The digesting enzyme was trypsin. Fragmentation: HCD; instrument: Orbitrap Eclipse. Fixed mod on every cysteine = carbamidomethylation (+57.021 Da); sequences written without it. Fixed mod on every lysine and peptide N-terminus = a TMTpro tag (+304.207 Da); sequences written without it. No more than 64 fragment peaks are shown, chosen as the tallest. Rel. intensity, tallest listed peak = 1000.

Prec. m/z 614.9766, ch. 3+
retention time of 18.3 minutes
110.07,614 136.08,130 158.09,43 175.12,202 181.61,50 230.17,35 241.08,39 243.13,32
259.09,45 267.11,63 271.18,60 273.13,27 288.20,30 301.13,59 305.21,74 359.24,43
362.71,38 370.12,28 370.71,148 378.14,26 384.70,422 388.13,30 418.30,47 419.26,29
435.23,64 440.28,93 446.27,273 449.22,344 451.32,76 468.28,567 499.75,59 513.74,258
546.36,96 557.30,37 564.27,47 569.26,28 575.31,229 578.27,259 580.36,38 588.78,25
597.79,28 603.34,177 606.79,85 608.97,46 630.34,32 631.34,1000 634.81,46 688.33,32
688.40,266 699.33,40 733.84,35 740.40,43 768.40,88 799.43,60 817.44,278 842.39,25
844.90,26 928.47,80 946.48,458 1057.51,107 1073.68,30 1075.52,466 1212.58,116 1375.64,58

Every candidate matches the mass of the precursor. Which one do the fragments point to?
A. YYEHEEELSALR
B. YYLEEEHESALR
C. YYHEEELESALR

C, i.e. YYHEEELESALR.

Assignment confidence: confident, 99%
Interpreted peaks:
110.07 imm H
136.08 imm Y
158.09 y1-NH3
175.12 y1
241.08 internal-EE-H2O
243.13 internal-EL
259.09 internal-EE
267.11 internal-HE
271.18 y2-NH3
273.13 internal-YH-CO
288.20 y2
301.13 internal-YH
305.21 cleaved tag
359.24 y3
370.12 internal-EEE-H2O
384.70 b3 2+
388.13 internal-EEE
440.28 a1
446.27 y4
449.22 b4 2+
468.28 b1
513.74 b5 2+
557.30 y5-H2O
569.26 b6-H2O 2+
575.31 y5
578.27 b6 2+
597.79 y10-H2O 2+
603.34 a2
606.79 y10 2+
608.97 precursor-H2O 3+
631.34 b2
634.81 b7 2+
688.33 y11 2+
688.40 y6
699.33 b8 2+
733.84 b9-H2O 2+
740.40 a3
768.40 b3
799.43 y7-H2O
817.44 y7
928.47 y8-H2O
946.48 y8
1057.51 y9-H2O
1075.52 y9
1212.58 y10
1375.64 y11